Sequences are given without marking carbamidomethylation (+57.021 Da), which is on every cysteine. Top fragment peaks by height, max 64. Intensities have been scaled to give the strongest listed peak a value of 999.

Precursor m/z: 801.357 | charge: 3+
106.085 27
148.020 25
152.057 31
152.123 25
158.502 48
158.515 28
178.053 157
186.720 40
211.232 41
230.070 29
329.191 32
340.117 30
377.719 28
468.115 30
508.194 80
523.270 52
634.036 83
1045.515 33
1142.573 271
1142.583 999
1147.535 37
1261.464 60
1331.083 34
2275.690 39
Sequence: CPHAM(ox)EICSSAPPLEEFTPGR
Est. probability: 60%
Next best: none found
Ions assigned:
y3: 329.19
y9: 1045.52
y9++: 523.27
y10: 1142.58
b8++: 508.19

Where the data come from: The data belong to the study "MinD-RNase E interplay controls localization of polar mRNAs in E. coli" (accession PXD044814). The sample analysed here came from Escherichia coli. Sample details: strain: chi1488 (minicell-producing); material: minicells (cell poles); extract: anti-GFP pull-down of MS2-GFP-bound RNA, on-bead tryptic digest. The proteins were cleaved with trypsin. The data come from Q Exactive Plus. Processing: isotope clusters collapsed and converted to charge 1; other peaks left as measured.